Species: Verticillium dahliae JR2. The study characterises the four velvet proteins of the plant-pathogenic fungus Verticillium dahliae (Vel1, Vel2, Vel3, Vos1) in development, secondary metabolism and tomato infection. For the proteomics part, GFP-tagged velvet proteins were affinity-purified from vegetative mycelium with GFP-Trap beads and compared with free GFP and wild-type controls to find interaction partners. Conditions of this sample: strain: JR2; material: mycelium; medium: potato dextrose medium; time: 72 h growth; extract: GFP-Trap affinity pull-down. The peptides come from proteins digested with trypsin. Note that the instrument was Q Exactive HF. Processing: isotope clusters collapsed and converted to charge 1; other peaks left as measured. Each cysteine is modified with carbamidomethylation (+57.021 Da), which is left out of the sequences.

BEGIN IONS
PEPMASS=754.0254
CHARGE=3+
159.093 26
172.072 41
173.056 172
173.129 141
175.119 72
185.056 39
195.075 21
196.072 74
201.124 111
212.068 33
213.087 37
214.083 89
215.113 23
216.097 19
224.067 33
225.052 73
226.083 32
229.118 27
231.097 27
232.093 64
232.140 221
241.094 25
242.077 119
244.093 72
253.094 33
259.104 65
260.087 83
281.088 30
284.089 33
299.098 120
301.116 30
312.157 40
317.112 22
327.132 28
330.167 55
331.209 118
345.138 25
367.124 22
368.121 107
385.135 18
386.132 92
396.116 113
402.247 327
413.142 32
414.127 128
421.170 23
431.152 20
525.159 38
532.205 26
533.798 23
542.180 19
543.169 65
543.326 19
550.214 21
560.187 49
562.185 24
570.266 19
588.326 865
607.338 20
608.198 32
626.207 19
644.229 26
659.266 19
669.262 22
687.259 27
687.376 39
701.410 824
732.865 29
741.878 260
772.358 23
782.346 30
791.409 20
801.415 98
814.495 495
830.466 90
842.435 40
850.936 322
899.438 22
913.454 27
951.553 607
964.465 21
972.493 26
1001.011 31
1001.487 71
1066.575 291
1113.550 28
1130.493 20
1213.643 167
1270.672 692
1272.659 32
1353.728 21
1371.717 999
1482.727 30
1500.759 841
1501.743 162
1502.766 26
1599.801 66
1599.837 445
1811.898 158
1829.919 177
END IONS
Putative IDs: {"DGSGNETVETGFDHLIWAVGR": "99%"}
Mods: none | Molecular formula: C98H146N28O34 | Theoretical neutral mass: 2259.0556 Da | Cleavages seen: 19 of 20 | Measured neutral mass: 2259.054 Da
Ion assignments:
- 159.093: imm(W)
- 172.072: int GN
- 173.056: b2
- 173.129: int TV-CO
- 175.119: y1
- 201.124: int TV
- 213.087: int ET-H2O
- 215.113: y2-NH3
- 216.097: int NE-CO
- 226.083: int NE-H2O
- 229.118: int VE
- 231.097: int ET
- 232.093: a3
- 232.140: y2
- 241.094: int SGN-H2O
- 242.077: b3-H2O
- 244.093: int NE
- 253.094: int DH
- 259.104: int SGN
- 260.087: b3
- 299.098: b4-H2O
- 301.116: int GNE
- 312.157: int ETV-H2O
- 317.112: b4
- 327.132: int NET-H2O
- 330.167: int ETV
- 331.209: y3
- 345.138: int NET
- 402.247: y4
- 413.142: b5-H2O
- 414.127: b5-NH3
- 421.170: int TGFD
- 431.152: b5
- 533.798: y9++
- 542.180: b6-H2O
- 543.169: b6-NH3
- 588.326: y5
- 701.410: y6
- 741.878: y13-H2O++
- 791.409: y14-H2O++
- 814.495: y7
- 842.435: y15-NH3++
- 850.936: y15++
- 951.553: y8
- 972.493: y17++
- 1066.575: y9
- 1213.643: y10
- 1270.672: y11
- 1371.717: y12
- 1500.759: y13
- 1599.837: y14
- 1811.898: y16-H2O
- 1829.919: y16